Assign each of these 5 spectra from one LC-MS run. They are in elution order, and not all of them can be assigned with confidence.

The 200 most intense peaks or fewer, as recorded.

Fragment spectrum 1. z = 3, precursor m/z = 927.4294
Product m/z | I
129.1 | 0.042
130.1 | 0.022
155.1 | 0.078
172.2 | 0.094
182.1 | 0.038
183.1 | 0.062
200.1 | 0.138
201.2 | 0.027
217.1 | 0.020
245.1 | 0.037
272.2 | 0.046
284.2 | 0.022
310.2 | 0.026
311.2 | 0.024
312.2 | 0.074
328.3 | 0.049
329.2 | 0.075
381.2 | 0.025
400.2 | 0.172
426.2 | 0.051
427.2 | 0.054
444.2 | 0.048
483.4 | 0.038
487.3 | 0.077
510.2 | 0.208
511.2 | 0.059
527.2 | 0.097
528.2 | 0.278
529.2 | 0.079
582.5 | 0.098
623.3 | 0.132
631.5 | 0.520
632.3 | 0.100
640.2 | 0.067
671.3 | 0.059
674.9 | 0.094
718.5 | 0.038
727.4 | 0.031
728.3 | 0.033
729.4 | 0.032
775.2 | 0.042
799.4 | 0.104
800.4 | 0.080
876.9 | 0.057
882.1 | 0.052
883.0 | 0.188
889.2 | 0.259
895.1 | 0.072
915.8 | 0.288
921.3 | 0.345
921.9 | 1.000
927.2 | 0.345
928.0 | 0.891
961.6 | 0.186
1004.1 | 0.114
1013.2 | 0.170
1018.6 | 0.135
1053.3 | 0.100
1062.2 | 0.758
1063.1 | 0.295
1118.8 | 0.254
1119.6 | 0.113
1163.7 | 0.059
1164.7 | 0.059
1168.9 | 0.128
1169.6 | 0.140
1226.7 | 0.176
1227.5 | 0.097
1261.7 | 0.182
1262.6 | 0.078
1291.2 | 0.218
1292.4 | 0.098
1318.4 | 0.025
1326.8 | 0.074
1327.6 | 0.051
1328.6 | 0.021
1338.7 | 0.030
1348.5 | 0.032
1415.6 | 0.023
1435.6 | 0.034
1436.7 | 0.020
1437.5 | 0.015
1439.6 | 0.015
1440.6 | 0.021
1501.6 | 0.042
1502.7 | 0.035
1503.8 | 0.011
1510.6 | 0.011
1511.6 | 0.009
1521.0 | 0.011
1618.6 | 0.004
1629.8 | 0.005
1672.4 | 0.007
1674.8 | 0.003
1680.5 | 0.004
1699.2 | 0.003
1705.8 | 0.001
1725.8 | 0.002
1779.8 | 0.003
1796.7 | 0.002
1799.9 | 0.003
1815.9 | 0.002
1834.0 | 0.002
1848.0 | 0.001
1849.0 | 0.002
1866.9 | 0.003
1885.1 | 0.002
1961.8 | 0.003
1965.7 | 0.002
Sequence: QAEDTISNASSQLSSPPTS(ph)PQSSPRK - highly likely or QAEDTISNASSQLSSPPT(ph)SPQSSPRK - less likely
The site of the modification is ambiguous.
Residues the ladder does not order: A9-Q12, P17-S19, P20-S22, P24-K26
Ions assigned, taking the likeliest candidate: 129.1 = y1-H2O; 172.2 = a2; 182.1 = b2-H2O; 183.1 = b2-NH3; 200.1 = b2; 312.2 = b3-NH3; 329.2 = b3; 400.2 = y3; 426.2 = b4-H2O; 427.2 = b4-NH3; 444.2 = b4; 487.3 = y4; 527.2 = b5-H2O or y15-H3PO4+++; 528.2 = b5-NH3; 529.2 = b5-NH3 isotope; 631.5 = y11++; 674.9 = y12++; 718.5 = y13++; 727.4 = b7-H2O; 728.3 = b7-NH3; 775.2 = y14++; 799.4 = y7; 876.9 = y17-H3PO4++; 921.3 = prec-H2O+++; 961.6 = y18++; 1013.2 = y20-H3PO4++; 1018.6 = y19++; 1053.3 = y20-H2O++; 1062.2 = y20++; 1118.8 = y21++; 1163.7 = y11-H3PO4; 1164.7 = y10; 1168.9 = y22++; 1226.7 = y23++; 1261.7 = y11; 1262.6 = y11 isotope; 1291.2 = y24++; 1326.8 = y25++; 1348.5 = y12; 1415.6 = b14-NH3; 1435.6 = y13; 1436.7 = y13 isotope; 1501.6 = b15-H2O

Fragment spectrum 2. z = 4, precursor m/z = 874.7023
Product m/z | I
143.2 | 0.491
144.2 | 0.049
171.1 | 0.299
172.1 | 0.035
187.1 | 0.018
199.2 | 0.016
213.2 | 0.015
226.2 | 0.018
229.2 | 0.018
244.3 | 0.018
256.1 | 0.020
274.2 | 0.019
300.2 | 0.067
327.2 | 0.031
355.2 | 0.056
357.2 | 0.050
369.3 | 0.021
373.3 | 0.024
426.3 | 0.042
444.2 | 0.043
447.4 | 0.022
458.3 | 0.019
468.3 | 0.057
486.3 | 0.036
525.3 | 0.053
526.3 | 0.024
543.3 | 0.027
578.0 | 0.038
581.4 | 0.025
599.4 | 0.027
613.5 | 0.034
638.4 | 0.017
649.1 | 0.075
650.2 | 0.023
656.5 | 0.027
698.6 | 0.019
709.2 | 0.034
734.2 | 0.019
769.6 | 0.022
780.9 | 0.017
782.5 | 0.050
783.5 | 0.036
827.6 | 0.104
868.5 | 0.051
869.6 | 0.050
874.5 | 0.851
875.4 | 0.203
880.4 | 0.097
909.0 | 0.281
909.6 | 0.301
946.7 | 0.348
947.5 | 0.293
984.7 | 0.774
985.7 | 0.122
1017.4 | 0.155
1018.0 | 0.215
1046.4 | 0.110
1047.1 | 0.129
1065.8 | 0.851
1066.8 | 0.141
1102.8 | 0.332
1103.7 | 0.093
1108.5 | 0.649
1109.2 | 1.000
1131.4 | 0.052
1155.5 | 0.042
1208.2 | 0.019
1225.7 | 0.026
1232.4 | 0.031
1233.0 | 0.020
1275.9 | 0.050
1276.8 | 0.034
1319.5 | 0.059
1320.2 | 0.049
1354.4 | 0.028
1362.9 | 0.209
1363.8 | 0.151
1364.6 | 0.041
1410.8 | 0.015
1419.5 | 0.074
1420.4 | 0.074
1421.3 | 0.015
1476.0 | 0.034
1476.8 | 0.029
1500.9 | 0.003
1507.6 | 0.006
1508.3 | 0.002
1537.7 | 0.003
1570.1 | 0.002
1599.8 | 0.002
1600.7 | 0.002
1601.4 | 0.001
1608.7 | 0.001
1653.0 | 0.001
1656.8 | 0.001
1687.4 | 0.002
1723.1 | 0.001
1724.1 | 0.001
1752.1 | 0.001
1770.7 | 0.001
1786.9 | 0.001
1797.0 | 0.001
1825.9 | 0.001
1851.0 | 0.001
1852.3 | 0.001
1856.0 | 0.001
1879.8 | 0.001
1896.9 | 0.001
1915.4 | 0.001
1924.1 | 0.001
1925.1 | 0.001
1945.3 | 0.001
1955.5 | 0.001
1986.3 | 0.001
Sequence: AVEGSVLISSSSDHSLTVWKELEQKPTHHYK selected as M+3 - highly likely
Residues the ladder does not order: A1-V2, S11-D13, H14-L16, T17-K25, P26-H28, H29-K31
Ions assigned: 143.2 = a2; 171.1 = b2; 300.2 = b3; 357.2 = b4; 426.3 = b5-H2O; 444.2 = b5; 447.4 = y3; 525.3 = b6-H2O; 526.3 = b6-H2O isotope; 543.3 = b6; 656.5 = b7; 782.5 = y6; 909.0 = y23+++; 946.7 = y24+++; 1017.4 = y26+++; 1046.4 = y27+++; 1108.5 = y29+++; 1131.4 = y18++; 1275.9 = y21++; 1319.5 = y22++; 1362.9 = y23++; 1419.5 = y24++; 1476.0 = y25++; 1924.1 = y15

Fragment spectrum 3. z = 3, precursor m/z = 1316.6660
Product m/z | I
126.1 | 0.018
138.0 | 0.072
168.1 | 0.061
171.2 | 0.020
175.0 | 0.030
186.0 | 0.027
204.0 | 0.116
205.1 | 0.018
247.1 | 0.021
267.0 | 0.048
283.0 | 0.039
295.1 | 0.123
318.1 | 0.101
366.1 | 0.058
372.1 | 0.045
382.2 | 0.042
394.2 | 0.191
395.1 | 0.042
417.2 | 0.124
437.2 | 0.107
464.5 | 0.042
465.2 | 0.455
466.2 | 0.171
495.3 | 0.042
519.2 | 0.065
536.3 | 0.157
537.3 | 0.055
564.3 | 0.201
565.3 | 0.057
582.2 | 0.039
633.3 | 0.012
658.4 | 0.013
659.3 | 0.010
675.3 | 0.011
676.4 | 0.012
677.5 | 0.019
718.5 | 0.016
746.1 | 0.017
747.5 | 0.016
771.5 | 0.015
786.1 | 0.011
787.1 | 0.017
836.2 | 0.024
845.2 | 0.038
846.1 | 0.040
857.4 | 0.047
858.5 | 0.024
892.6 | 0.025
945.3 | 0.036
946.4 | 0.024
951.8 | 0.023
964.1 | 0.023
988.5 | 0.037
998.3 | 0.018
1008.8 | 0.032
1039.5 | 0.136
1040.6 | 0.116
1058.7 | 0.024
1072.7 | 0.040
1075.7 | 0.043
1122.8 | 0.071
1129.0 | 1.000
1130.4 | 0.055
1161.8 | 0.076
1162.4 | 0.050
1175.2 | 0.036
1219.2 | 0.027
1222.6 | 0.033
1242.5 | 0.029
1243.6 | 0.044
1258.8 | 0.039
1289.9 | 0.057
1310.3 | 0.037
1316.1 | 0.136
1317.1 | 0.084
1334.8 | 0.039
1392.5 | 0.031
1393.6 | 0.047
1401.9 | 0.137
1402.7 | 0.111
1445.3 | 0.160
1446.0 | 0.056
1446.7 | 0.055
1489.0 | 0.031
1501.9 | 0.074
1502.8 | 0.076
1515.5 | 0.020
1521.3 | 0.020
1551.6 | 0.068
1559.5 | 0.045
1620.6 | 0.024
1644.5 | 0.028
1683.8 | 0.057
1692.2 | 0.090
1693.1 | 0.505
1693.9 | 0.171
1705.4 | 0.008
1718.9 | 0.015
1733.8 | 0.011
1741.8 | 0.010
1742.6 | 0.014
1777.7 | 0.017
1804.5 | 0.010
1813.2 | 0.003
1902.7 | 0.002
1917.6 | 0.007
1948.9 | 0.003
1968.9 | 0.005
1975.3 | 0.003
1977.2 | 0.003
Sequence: FFVAVPGQVISPQSSSGGADLTADKAGSSAQEPSSQTPLK selected as M+1 - highly likely
Residues the ladder does not order: P6-V9, Q13-D20, L21-E32, P33-K40
Ions assigned: 267.0 = a2; 295.1 = b2; 366.1 = a3; 394.2 = b3; 395.1 = b3 isotope; 437.2 = a4; 465.2 = b4; 466.2 = b4 isotope; 536.3 = a5; 564.3 = b5; 565.3 = b5 isotope; 857.4 = y8; 858.5 = y8 isotope; 945.3 = b9; 946.4 = b9 isotope; 1008.8 = y20++; 1058.7 = b10; 1129.0 = y35+++; 1242.5 = b12; 1401.9 = y29++; 1445.3 = y30++; 1501.9 = y31++; 1692.2 = y35++

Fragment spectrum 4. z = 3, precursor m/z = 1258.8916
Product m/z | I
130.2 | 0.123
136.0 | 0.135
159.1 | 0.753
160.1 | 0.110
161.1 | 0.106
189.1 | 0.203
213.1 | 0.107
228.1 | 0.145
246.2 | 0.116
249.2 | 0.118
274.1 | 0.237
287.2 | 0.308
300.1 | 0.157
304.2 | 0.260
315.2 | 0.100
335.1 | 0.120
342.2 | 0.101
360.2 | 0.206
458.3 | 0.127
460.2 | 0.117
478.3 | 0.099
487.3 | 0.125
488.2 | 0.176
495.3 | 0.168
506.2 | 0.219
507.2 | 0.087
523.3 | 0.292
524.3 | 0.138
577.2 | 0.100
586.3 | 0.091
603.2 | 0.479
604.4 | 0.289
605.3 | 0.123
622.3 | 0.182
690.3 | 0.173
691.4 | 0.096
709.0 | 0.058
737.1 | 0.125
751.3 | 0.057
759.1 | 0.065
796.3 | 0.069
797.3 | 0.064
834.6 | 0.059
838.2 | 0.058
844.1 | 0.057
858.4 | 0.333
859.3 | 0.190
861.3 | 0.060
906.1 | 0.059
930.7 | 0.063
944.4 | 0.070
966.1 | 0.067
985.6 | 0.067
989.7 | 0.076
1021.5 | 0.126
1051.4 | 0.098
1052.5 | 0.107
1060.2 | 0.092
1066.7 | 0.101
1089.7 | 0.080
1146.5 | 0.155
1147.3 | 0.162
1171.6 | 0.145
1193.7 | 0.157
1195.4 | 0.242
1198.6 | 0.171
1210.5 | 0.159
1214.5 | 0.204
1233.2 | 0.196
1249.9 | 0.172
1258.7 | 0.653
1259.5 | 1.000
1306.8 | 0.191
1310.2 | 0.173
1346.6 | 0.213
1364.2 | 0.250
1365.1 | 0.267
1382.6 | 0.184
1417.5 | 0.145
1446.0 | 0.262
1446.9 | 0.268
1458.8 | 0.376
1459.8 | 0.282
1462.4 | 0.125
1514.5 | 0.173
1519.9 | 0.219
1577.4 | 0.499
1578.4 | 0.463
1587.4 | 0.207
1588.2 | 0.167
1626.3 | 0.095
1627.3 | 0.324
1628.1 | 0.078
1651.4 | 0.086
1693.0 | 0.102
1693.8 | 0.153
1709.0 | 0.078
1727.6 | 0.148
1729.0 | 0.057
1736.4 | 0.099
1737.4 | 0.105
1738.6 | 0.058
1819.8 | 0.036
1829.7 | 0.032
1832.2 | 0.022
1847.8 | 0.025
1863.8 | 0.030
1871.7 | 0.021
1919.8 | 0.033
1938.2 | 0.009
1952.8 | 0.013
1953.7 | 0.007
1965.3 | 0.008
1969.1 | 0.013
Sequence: STGNYVDFYSAARPYSELN(deam)YETSHYPASPDSWV - about even or STGNYVDFYSAARPYSELNYETSHYPASPDSWV selected as M+1 - less likely
Ions assigned, taking the likeliest candidate: 136.0 = immonium Y; 159.1 = immonium W; 189.1 = b2; 228.1 = b3-H2O; 246.2 = b3; 304.2 = y2; 342.2 = b4-H2O; 360.2 = b4; 488.2 = y4-H2O; 506.2 = y4; 507.2 = y4 isotope; 523.3 = b5; 524.3 = b5 isotope; 603.2 = y5; 622.3 = b6; 690.3 = y6; 691.4 = y6 isotope; 858.4 = y8; 859.3 = y8 isotope; 1021.5 = y9; 1249.9 = y21++; 1346.6 = y12; 1365.1 = y24++; 1446.0 = y25++; 1458.8 = b25++; 1519.9 = y26++; 1577.4 = y27++; 1626.3 = b29-H2O++; 1693.0 = b30++; 1736.4 = b31++; 1829.7 = b32++

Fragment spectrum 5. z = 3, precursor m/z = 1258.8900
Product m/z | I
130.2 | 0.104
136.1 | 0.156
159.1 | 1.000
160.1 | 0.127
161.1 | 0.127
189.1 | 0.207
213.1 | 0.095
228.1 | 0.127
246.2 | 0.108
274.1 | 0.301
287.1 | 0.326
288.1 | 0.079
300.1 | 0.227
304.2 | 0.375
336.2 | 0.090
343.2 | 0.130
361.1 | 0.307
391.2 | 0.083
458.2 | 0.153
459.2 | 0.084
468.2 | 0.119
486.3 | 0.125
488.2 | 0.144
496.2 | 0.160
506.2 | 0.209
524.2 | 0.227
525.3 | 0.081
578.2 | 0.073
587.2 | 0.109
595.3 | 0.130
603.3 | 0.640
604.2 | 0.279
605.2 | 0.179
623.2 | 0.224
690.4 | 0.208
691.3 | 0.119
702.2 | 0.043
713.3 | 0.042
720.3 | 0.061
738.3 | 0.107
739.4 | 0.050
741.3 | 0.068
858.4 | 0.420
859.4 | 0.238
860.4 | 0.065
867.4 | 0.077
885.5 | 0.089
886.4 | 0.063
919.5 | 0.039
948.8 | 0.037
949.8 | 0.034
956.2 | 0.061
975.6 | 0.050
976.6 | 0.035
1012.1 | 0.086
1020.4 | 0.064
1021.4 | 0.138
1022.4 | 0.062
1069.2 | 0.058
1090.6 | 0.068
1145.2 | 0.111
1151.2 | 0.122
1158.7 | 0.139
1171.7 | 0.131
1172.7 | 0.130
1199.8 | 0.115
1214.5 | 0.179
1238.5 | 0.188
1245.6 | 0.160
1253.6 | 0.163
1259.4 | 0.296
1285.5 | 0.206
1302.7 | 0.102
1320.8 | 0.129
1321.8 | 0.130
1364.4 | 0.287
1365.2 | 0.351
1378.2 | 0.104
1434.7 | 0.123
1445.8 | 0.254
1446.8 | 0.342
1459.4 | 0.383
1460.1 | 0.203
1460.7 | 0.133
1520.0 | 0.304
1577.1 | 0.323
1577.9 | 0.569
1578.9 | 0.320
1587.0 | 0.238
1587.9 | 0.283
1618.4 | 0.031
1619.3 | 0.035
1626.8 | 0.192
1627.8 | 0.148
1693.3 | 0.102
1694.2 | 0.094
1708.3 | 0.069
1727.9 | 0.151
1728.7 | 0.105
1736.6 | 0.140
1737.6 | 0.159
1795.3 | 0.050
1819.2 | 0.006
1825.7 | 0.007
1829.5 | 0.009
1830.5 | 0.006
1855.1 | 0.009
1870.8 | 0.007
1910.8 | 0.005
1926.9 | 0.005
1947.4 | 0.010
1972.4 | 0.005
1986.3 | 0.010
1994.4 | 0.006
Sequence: STGN(deam)YVDFYSAARPYSELNYETSHYPASPDSWV - almost certain
Residues the ladder does not order: S1-T2, D7-F8, A12-R13, P14-L18, Y20-T22, S23-H24, P26-A27, W32-V33
Ions assigned: 136.1 = immonium Y; 159.1 = immonium W; 189.1 = b2; 228.1 = b3-H2O; 246.2 = b3; 287.1 = y2-NH3; 304.2 = y2; 343.2 = b4-H2O; 361.1 = b4; 391.2 = y3; 488.2 = y4-H2O; 506.2 = y4; 524.2 = b5; 525.3 = b5 isotope; 595.3 = a6; 603.3 = y5; 604.2 = y5 isotope; 623.2 = b6; 690.4 = y6; 691.3 = y6 isotope; 720.3 = b7-H2O; 738.3 = b7 or y13++; 858.4 = y8; 859.4 = y8 isotope; 867.4 = b8-H2O; 885.5 = b8; 886.4 = b8 isotope; 1012.1 = b18++; 1020.4 = a9; 1021.4 = y9; 1022.4 = y9 isotope; 1069.2 = b19++; 1090.6 = b29+++; 1171.7 = y20++; 1245.6 = y11; 1285.5 = y22++; 1320.8 = y23++; 1364.4 = y24++; 1445.8 = y25++; 1459.4 = b25++; 1577.1 = y27++; 1577.9 = b28-H2O++; 1587.0 = b28++; 1736.6 = b31++

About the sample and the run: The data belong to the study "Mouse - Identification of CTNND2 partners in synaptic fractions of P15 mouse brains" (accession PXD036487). The sample was prepared from Mus musculus. Experimental condition: strain: Swiss; material: brain synaptic membrane fraction; time: postnatal day 15. The proteins underwent trypsin digestion. Tandem mass spectra were obtained on Orbitrap Fusion by means of HCD fragmentation. Expect fragment mass errors of up to 0.5 m/z.